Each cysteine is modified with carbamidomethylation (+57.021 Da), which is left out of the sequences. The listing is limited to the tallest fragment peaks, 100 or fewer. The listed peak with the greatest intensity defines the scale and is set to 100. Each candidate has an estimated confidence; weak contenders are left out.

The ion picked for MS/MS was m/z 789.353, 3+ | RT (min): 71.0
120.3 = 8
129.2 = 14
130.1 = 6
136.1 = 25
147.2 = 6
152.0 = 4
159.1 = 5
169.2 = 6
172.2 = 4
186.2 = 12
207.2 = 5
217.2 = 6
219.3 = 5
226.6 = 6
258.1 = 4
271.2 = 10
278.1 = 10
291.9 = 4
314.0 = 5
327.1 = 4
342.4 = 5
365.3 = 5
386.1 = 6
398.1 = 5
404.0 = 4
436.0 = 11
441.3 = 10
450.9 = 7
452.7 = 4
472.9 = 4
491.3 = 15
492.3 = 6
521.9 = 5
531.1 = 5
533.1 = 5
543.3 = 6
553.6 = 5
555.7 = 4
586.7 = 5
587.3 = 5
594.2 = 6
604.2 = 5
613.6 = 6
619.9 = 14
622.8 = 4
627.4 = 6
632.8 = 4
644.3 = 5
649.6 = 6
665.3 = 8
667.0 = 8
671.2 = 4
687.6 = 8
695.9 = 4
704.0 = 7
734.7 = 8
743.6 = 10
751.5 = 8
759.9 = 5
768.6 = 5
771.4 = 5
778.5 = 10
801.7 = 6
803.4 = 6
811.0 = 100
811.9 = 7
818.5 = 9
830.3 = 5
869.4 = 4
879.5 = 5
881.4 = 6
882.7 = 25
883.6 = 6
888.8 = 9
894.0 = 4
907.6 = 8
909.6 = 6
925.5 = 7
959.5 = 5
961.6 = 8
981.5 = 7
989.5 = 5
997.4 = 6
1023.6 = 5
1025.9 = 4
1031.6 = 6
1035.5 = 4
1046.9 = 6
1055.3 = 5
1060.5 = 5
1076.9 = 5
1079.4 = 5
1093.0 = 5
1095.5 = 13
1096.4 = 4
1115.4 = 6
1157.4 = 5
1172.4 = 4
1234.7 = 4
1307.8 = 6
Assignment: TPHDEWDYAGVNVMM[+15.9949]LSEQK 0.85; TPHDEWDYAGVNVM[+15.9949]MLSEQK 0.10
Modifications: oxidation on M15 | Chemical formula: C102H152N26O35S2 | Theoretical neutral mass: 2365.0355 Da | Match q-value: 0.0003 | Order not shown by the fragments: T1-E5, W6-D7, Y8-A9, V13-M14, S17-Q19
Matched peaks (top candidate): y1 at 147.2; y4 at 491.3; y5 at 604.2; y6 at 751.5; y8 at 981.5; y9 at 1095.5; y13^2 at 743.6; y15^2 at 894.0; b7 at 881.4; b7^2 at 441.3; b9 at 1115.4; b10 at 1172.4; y1-18 or y2-18^2 at 129.2; imm Y at 136.1; imm W at 159.1; y4+i at 492.3; y9+i at 1096.4

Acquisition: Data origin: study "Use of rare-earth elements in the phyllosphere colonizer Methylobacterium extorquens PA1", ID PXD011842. Sample species: Methylorubrum extorquens PA1. Experimental condition: strain: PA1; material: bacterial cells. Digested with trypsin. The peptide ions were fragmented by HCD; the mass spectrometer was Orbitrap Fusion. Low-resolution MS/MS; allow 0.5 m/z on fragment masses.